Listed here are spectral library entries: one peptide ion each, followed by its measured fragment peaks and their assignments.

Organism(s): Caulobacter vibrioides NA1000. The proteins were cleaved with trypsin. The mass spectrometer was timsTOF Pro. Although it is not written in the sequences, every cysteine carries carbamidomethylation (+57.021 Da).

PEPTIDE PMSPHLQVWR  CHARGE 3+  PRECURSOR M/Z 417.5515
588.319; 100 (y4),
702.410; 52,
838.475; 48 (y6),
701.414; 44 (y5),
344.171; 32 (y2-NH3),
361.198; 26 (y2),
235.122; 23,
935.496; 23,
419.736; 18 (y6++),
316.133; 14 (b3),
468.766; 13,
838.459; 13,
382.697; 12,
369.940; 12,
568.300; 12 (y9-H2O++),
599.303; 11,
446.218; 11,
539.293; 11,
422.245; 11,
522.260; 11,
714.388; 11,
224.162; 10,
568.278; 10,
935.525; 10 (y7),
341.222; 10 (int. LQV),
348.151; 9,
589.355; 9,
315.812; 9,
460.265; 8 (y3),
716.391; 8,
1022.568; 8 (y8),
506.274; 7,
842.802; 7,
702.758; 6,
636.348; 5,
708.247; 5,
712.396; 5,
443.239; 4 (y3-NH3),
823.441; 4,
558.554; 2
Match probability: 0.99

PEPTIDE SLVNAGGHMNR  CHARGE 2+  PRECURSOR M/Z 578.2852
856.384; 100 (y8),
1155.570; 83 (prec),
671.302; 69 (y6),
955.460; 57,
955.453; 48 (y9),
742.331; 21,
742.343; 20 (y7),
420.194; 18,
614.281; 17 (y5),
428.747; 17,
557.265; 16 (y4),
1068.535; 16 (y10),
1138.540; 15,
867.346; 13,
429.196; 13,
420.210; 11 (y3),
201.120; 8 (b2),
839.358; 8 (y8-NH3),
214.116; 8 (int. VN),
368.186; 7,
543.317; 7,
725.323; 6 (y7-NH3),
932.461; 6,
440.257; 6,
564.249; 6,
485.276; 6 (b5),
289.158; 6 (y2),
372.181; 6,
335.966; 6,
463.277; 6,
560.766; 5,
476.775; 5,
440.802; 5,
337.149; 5,
372.169; 5,
469.710; 5 (y9-NH3++),
580.797; 5,
1045.514; 5,
377.165; 5,
428.689; 5 (y8++)
Match probability: 0.99

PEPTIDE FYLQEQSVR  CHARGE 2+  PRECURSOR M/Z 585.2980
859.464; 100 (y7),
746.377; 71 (y6),
618.319; 60 (y5),
283.143; 43 (a2),
311.138; 19 (b2),
552.282; 16 (b4),
729.349; 15 (y6-NH3),
841.442; 12 (y7-H2O),
489.279; 12 (y4),
859.433; 8,
569.236; 7,
284.157; 7,
361.214; 7 (y3),
587.291; 6,
1022.504; 6,
438.226; 5,
1005.499; 5 (y8-NH3),
646.314; 5,
422.222; 4,
233.101; 4,
435.231; 4,
577.738; 4,
577.232; 4,
578.310; 4,
807.385; 4,
503.755; 3,
712.362; 3,
757.347; 3,
487.938; 3,
564.757; 3,
520.742; 3,
555.781; 3,
645.295; 3,
695.369; 3,
729.372; 3,
414.149; 3,
979.479; 3,
377.188; 3,
839.417; 3,
373.228; 3
Match probability: 0.99

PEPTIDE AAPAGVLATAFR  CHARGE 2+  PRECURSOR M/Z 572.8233
678.391; 100 (y6),
565.307; 98 (y5),
834.480; 85 (y8),
905.519; 73 (y9),
502.293; 69,
501.786; 63 (y10++),
817.407; 60,
918.462; 56,
777.453; 31 (y7),
678.417; 28,
297.192; 22,
481.312; 19,
359.202; 18,
1002.580; 18 (y10),
607.268; 18,
537.300; 17 (y11++),
409.207; 16,
720.356; 16,
452.272; 15,
438.269; 13 (int. PAGVL),
357.210; 13 (int. LATA),
387.185; 13,
325.185; 12 (int. PAGV),
329.223; 12,
508.276; 12,
305.144; 12,
486.939; 12,
580.343; 12 (b7),
328.224; 11,
779.461; 11,
511.312; 11,
519.270; 11,
438.282; 11,
272.179; 10,
226.902; 10,
368.220; 10,
817.437; 10,
844.427; 10,
231.115; 9,
495.266; 9
Match probability: 0.99